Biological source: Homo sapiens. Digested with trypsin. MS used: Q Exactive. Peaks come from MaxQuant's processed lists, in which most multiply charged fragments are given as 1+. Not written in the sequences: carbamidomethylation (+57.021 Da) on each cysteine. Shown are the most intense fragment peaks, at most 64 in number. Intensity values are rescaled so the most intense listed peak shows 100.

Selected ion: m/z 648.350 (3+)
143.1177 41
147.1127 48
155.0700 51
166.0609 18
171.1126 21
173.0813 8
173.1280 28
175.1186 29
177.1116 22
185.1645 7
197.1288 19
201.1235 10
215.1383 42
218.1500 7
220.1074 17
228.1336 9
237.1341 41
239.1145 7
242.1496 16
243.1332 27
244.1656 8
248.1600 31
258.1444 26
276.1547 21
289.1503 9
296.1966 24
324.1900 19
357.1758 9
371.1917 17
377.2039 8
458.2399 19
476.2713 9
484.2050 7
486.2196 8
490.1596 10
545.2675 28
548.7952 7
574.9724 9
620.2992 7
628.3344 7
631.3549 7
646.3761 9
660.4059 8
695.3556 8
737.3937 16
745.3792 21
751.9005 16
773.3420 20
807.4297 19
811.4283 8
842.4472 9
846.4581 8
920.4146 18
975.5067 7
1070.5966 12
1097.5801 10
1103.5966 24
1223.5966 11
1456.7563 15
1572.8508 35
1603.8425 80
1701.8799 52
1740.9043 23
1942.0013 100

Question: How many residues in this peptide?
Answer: Its length is 18 residues.

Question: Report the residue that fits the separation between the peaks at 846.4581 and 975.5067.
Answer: gap=129.0486; residue=glutamate (E); residue mass=129.0426

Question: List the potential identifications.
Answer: AGIEVQEIKEAEAVVETK
Reliability: almost certain
Close rivals: -

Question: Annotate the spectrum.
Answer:
1701.8799 → y(15)
147.1127 → y(1)
1572.8508 → y(14)
248.1600 → y(2)
1103.5966 → y(10)
371.1917 → b(4)
242.1496 → b(3)
737.3937 → y(13)^2+
1456.7563 → y(13)-NH3
1097.5801 → b(10)
646.3761 → y(6)
476.2713 → y(4)
357.1758 → int. EVQ
842.4472 → y(15)-H2O^2+
486.2196 → int. EVQE
377.2039 → y(3)
846.4581 → y(8)
975.5067 → y(9)

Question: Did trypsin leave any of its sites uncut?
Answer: The missed-cleavage count is 1, with no cut after K9.